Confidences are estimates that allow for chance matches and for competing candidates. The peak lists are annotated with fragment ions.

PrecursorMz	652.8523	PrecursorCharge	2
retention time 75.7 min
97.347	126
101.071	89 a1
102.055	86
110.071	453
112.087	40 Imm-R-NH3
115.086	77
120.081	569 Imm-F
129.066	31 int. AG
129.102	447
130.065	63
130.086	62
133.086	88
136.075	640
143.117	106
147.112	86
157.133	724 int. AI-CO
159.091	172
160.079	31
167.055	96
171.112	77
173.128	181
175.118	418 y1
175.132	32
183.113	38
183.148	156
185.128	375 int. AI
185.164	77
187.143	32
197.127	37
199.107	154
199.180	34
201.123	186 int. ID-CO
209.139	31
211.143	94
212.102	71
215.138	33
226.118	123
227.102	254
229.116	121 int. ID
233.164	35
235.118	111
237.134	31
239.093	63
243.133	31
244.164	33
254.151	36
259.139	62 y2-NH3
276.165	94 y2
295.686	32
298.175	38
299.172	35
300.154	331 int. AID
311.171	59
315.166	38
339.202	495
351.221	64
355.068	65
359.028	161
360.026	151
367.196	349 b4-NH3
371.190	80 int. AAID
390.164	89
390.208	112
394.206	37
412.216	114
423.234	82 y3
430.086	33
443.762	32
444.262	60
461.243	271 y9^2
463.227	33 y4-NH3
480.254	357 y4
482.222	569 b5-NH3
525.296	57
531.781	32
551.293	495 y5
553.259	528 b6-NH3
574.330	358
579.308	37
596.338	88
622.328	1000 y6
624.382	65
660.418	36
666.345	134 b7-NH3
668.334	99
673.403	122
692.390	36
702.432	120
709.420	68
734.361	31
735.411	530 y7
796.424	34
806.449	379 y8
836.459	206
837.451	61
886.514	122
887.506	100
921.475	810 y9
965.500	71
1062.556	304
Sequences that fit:
1) QAAIDALAAGFTR, probability 99%
PTMs: none
Calculated monoisotopic mass: 1303.6884 Da
Error: +1.2 ppm
Bond coverage: 9 of 12
Source protein: Aminotransferase (Moth_1490, Q2RIE0)
Protein positions: 50-62
Observed mass: 1303.690 Da
Residues the ladder does not order: Q1-I4

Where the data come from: The sample analysed here came from Moorella thermoacetica ATCC 39073. Sample conditions: strain: ATCC 39073; material: spores; treatment: sporulation at 55 °C; medium: meat liver agar; extract: total spore protein extract. The enzyme used for digestion was trypsin. Spectra were recorded on Exactive Plus using HCD fragmentation.